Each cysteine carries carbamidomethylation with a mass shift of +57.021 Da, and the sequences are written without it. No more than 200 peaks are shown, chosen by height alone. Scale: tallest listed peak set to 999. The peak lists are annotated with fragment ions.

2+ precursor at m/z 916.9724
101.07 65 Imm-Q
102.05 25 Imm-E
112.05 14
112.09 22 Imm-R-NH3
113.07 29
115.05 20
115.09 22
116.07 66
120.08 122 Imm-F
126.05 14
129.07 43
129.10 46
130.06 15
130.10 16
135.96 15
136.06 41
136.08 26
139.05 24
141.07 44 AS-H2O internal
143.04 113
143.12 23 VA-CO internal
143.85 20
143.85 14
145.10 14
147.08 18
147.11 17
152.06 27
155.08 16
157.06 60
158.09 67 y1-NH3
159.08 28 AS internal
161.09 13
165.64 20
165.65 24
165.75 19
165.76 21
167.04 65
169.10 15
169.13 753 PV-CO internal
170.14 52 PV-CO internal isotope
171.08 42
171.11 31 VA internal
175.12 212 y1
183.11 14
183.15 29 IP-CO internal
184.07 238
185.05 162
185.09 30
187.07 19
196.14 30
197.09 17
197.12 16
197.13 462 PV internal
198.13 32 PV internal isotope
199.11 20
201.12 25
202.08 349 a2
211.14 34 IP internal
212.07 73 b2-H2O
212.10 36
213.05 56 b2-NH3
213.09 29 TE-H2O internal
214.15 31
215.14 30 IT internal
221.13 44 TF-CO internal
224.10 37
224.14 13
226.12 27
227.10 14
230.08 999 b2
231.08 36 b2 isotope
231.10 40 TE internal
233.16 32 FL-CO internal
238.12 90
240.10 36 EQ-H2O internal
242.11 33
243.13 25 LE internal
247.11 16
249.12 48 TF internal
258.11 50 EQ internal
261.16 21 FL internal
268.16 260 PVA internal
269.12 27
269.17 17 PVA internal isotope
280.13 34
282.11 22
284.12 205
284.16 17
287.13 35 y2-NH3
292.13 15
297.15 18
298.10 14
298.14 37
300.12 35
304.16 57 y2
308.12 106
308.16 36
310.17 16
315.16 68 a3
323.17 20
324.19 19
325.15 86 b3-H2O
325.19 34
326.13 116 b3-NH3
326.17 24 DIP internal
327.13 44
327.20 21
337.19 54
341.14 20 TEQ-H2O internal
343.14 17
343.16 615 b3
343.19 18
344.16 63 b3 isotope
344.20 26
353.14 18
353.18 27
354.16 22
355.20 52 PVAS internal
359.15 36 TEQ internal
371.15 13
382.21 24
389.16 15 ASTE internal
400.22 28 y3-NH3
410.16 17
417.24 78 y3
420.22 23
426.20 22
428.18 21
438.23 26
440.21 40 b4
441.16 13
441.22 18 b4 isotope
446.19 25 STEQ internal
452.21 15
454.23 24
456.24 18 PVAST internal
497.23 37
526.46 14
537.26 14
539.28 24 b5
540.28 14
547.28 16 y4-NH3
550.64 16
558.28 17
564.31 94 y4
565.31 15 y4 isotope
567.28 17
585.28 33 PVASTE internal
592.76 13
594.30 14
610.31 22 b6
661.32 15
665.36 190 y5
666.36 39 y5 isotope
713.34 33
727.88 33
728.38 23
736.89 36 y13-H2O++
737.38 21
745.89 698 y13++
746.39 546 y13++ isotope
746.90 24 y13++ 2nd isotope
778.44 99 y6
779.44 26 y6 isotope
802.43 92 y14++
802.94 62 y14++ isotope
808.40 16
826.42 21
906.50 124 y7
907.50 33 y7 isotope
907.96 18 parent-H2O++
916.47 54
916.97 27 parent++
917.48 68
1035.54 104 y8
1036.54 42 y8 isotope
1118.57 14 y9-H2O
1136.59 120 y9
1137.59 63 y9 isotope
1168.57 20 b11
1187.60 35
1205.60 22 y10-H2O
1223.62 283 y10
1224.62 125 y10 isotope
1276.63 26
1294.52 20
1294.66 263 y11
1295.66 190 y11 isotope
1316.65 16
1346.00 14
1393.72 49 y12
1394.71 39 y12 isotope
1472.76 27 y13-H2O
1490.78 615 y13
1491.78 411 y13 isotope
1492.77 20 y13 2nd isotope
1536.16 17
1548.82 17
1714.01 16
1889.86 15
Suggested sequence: NDIPVASTEQITFLER (confidence 0.99)
Mods: none
Calculated monoisotopic mass: 1831.9316 Da
Intensity explained: 74%
Protein's organism: Brugia malayi
Precursor neutral mass: 1831.930 Da

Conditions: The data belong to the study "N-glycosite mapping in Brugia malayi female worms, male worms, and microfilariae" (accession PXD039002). Sample origin: Brugia malayi. Sample conditions: material: microfilariae; time: microfilariae; treatment: PNGase F deglycosylation in 18O water; extract: total tryptic peptides (no enrichment). Proteins were proteolysed with trypsin. Fragmentation by HCD; spectra measured on Q Exactive.